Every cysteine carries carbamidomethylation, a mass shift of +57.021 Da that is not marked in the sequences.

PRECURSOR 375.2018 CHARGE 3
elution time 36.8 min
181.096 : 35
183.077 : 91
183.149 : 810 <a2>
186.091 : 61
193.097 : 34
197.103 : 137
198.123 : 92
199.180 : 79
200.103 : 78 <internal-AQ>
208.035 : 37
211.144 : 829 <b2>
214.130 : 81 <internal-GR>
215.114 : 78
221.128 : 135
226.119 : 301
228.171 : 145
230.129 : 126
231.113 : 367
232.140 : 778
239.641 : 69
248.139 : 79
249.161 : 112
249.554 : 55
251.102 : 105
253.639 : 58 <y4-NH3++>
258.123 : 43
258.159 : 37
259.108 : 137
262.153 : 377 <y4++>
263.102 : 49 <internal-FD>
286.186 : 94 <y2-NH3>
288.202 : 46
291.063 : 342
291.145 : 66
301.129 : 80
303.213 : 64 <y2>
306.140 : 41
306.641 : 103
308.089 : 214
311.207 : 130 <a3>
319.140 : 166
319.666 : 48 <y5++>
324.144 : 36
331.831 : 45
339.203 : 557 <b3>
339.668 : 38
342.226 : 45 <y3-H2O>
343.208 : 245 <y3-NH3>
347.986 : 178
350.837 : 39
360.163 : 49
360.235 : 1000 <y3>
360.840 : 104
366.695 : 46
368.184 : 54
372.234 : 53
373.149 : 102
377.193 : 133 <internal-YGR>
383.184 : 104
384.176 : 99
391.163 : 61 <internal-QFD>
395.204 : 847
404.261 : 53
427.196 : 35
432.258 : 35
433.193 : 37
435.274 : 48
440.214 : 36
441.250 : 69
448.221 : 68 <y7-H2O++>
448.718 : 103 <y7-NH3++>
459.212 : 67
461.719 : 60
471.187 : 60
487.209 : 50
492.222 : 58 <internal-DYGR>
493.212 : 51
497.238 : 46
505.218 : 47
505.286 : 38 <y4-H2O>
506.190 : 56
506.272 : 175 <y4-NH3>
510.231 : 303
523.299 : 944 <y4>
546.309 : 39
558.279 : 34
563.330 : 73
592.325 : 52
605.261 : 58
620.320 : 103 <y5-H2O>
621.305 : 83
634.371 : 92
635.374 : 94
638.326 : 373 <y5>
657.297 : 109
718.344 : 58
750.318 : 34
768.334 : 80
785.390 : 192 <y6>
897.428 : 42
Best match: [Delta:H(2)C(2)]-LAQFDYGRK
Probability: 90%
PTMs: an acetaldehyde adduct on the N-terminus; Calculated mass: 1122.5822 Da; Mass error: +1.2 ppm; Intensity explained: 46%; Cleavages seen: 6 of 8; Order not shown by the fragments: L1-A2, R8-K9

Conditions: Digest: trypsin. Fragment spectra were generated by HCD and measured on Q Exactive.